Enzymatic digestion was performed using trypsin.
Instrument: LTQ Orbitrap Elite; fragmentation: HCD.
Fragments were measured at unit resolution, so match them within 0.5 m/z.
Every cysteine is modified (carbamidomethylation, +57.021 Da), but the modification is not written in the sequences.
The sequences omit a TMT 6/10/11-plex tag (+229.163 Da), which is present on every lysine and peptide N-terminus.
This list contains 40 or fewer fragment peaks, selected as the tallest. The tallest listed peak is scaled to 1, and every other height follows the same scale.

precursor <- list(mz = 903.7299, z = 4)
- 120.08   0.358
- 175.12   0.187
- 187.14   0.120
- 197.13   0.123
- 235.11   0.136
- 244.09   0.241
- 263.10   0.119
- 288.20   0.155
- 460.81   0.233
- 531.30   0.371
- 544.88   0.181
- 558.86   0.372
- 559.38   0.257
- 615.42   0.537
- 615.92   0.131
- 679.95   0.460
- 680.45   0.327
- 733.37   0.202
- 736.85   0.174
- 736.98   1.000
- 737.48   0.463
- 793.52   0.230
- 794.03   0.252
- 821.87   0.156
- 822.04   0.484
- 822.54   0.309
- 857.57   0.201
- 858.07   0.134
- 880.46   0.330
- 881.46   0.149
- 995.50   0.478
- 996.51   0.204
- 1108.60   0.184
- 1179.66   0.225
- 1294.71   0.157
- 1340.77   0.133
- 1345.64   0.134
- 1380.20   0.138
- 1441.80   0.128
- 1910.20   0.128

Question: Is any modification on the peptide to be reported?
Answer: Negative.

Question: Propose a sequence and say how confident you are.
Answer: GYKIPVIENLGATLDQFDAIDFSDNEIR (99%)

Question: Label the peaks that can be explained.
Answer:
y1: 175.12
y2: 288.20
y4: 531.30
y6: 733.37
y7: 880.46
y8: 995.50
y9: 1108.60
y10: 1179.66
y11: 1294.71
y12: 1441.80
b4²⁺: 460.81
b6²⁺: 558.86
b7²⁺: 615.42
b8²⁺: 679.95
b9²⁺: 736.98
b10²⁺: 793.52
b11²⁺: 822.04
b12²⁺: 857.57
b8-H2O: 1340.77
b14-H2O: 1910.20
immonium F: 120.08
y7+i: 881.46
y8+i: 996.51

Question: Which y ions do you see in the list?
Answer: y1, y2, y4, y6, y7, y8, y9, y10, y11 and y12.

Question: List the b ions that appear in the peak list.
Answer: b4, b6, b7, b8, b9, b10, b11 and b12.